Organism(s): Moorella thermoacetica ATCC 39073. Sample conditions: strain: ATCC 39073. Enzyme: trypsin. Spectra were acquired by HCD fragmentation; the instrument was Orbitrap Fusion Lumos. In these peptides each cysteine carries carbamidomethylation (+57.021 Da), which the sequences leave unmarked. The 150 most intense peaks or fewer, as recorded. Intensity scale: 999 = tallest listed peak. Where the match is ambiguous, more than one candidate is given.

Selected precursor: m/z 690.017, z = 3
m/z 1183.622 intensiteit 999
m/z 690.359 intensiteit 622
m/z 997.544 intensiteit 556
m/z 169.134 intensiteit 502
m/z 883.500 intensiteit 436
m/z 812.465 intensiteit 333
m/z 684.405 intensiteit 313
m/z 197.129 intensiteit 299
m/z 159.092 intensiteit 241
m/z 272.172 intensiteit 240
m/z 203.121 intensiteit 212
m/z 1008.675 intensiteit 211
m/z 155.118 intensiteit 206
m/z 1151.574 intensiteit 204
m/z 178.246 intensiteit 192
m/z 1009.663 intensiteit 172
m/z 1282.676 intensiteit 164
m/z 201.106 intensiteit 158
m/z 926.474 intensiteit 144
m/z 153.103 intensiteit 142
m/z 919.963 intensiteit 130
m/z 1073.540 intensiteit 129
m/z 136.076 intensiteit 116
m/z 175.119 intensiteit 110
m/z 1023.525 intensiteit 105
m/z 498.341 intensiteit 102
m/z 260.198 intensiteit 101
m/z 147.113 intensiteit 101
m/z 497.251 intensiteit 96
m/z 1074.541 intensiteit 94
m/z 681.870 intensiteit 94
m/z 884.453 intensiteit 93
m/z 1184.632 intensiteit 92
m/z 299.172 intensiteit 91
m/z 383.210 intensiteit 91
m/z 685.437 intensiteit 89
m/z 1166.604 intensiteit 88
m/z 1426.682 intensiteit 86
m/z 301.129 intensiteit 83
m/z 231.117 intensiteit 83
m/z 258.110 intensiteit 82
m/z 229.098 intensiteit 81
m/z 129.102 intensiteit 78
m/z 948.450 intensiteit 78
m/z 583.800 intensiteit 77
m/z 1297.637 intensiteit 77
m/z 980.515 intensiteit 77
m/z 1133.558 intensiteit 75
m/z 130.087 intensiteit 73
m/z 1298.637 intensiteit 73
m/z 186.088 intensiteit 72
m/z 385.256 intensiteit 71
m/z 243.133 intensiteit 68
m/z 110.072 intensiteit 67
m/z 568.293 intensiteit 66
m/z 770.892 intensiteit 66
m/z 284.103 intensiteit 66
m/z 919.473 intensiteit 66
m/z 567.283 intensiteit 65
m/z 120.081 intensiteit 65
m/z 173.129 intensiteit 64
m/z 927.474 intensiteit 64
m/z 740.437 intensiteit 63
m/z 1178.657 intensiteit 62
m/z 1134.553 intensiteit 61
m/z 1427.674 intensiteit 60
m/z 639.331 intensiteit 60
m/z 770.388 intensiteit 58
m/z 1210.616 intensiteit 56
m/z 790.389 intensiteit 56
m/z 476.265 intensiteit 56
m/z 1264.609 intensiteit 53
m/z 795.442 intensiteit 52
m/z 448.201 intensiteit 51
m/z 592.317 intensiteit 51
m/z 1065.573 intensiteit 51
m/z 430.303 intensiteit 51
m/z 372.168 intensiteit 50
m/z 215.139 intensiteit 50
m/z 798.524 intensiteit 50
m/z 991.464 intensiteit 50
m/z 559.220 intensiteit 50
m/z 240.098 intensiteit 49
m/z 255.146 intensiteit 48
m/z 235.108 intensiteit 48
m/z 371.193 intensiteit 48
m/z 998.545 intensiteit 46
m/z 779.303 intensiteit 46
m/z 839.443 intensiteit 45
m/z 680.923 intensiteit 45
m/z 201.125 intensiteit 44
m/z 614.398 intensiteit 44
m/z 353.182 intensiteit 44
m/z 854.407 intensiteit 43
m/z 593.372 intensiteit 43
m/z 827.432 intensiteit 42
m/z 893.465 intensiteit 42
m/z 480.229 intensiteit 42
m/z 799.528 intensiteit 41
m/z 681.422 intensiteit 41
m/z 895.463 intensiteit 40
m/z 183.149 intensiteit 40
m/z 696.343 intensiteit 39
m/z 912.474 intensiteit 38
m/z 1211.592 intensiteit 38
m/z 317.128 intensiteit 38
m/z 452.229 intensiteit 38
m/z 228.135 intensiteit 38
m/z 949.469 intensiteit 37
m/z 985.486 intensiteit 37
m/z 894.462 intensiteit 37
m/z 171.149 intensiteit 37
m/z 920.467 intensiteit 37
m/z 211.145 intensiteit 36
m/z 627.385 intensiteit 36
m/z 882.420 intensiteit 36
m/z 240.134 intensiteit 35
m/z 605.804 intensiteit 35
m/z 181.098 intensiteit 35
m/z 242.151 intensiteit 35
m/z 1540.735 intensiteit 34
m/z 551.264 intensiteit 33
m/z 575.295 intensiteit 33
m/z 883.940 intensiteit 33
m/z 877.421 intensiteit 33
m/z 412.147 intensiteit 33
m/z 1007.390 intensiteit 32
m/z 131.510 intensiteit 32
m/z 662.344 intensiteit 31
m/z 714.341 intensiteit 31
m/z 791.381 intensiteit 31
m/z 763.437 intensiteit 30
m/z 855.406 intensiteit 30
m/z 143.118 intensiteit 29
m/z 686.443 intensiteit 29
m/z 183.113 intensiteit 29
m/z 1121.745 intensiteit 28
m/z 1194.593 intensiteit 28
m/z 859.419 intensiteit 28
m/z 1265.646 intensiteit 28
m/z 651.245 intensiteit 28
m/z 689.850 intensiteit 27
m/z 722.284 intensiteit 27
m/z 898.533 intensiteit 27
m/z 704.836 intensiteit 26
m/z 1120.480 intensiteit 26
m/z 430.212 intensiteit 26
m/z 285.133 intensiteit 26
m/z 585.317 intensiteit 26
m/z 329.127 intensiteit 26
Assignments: y1 +R 175.12, y4 +GPF 476.27, y5 +Y 639.33, y7 +SL 839.44, y8 +S 926.47, y9 +F 1073.54, y10 +H 1210.62, y10 2+ 605.80, y11 +S 1297.64, y12 +E 1426.68, y13 2+ +I 770.39, y15 2+ +NL 883.94, y16 2+ +A 919.47, b2 +VM 231.12, y12-H2O 2+ 704.84, b11-H2O 1211.59, a2 203.12, imm. H 110.07, imm. F 120.08, imm. Y 136.08, y13 2+ iso1 770.89, y8 iso1 927.47, y9 iso1 1074.54, y11 iso1 1298.64, y12 iso1 1427.67
Putative peptide: VMANLIESHFSSLYGPFR, probability 0.85; else another sequence or form, probability 0.15
PTMs: none
Calculated mass: 2067.0248 Da
Share of listed intensity explained: 14%
Bond coverage: 12 of 17
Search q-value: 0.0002
Residues whose order the peaks leave open: V1-M2, N4-L5, S12-L13, G15-F17